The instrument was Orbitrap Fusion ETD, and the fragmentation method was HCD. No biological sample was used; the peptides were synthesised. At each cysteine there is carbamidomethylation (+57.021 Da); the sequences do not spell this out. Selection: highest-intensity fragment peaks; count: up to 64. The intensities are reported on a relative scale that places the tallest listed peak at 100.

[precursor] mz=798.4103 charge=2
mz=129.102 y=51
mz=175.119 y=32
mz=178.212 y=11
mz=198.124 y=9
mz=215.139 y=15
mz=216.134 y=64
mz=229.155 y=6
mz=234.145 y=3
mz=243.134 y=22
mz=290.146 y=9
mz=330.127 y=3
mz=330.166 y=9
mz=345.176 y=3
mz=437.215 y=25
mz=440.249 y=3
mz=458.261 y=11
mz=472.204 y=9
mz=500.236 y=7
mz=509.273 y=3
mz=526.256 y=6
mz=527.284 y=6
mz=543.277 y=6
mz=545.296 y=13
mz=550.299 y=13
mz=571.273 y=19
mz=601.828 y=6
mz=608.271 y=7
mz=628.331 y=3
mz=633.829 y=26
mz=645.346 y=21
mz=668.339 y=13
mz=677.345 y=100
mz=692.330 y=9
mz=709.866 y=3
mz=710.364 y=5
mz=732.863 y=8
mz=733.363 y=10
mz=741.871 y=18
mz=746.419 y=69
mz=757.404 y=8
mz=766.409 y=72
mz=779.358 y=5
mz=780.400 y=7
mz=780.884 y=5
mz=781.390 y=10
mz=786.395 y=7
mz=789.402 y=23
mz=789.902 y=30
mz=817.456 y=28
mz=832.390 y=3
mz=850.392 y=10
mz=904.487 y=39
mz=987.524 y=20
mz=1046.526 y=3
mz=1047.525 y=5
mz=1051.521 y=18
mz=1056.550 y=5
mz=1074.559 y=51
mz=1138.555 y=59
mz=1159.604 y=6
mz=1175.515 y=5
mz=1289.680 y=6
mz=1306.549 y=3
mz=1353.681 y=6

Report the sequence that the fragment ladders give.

Precursor (2+) at m/z 798.4103: neutral mass 1594.806 Da.

For the y series, read from the C-terminus and start from water plus a proton (19.018):
y1 175.119: +156.101 = R
y2 290.146: +115.027 = D
y3 437.215: +147.069 = F
y4 550.299: +113.084 = L/I
y6 746.419: +196.120 = a gap that may be P + V (this step gives no order)
y7 817.456: +71.037 = A
y8 904.487: +87.031 = S
y9 1051.521: +147.034 = M(+15.99)
y10 1138.555: +87.034 = S
y12 1353.681: +215.126 = a gap that may be K + S (this step gives no order)
Spacing between the final y ion and MH+: 242.13 = a gap that may be E + L/I, or K + N (this step gives no order)

Take a proton (1.007) as the start and read the b series from the N-terminus:
b2 243.134: +242.127 = a gap that may be E + L/I, or K + N (this step gives no order)
b3 330.166: +87.032 = S
b4 458.261: +128.095 = K
b5 545.296: +87.035 = S
b6 692.330: +147.034 = M(+15.99)
b7 779.358: +87.028 = S
b8 850.392: +71.034 = A
b10 1046.526: +196.134 = a gap that may be P + V (this step gives no order)
b11 1159.604: +113.078 = L/I
Step from the last b ion to MH+ less water: 418.20 = a gap, not read here

From these steps alone: <242.127>SKSM(ox)SA<196.134>LFDR. Any L could be I.

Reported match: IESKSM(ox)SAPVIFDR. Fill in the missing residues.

Gap 242.127 -> IE (242.127)
Gap 196.134 -> PV (196.121)
Peptide mass: 1594.802 Da (calculated).

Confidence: 99%
Matched peaks: y1+ = 175.12, int(SK-H2O) = 198.12, a2+ = 215.14, int(SK) = 216.13, b2+ = 243.13, y2+ = 290.15, b3+ = 330.17, int(ESK) = 345.18, y3+ = 437.22, b4-H2O+ = 440.25, b4+ = 458.26, b5-H2O+ = 527.28, b5+ = 545.30, y4+ = 550.30, y11-CH4SO++ = 601.83, b6-CH4SO+ = 628.33, y11++ = 633.83, y12-CH4SO++ = 645.35, y12-H2O++ = 668.34, y12++ = 677.35, b6+ = 692.33, y13-CH4SO++ = 709.87, y13-CH4SO++ M+1 = 710.36, y13-H2O++ = 732.86, y13-H2O++ M+1 = 733.36, y13++ = 741.87, y6+ = 746.42, precursor-CH4SO++ = 766.41, b7+ = 779.36, b8-CH4SO+ = 786.40, precursor-H2O++ = 789.40, precursor-NH3++ = 789.90, y7+ = 817.46, b8-H2O+ = 832.39, b8+ = 850.39, y8+ = 904.49, y9-CH4SO+ = 987.52, b10+ = 1046.53, y9+ = 1051.52, y10-CH4SO+ = 1074.56, y10+ = 1138.56, b11+ = 1159.60, y12-CH4SO+ = 1289.68, y12+ = 1353.68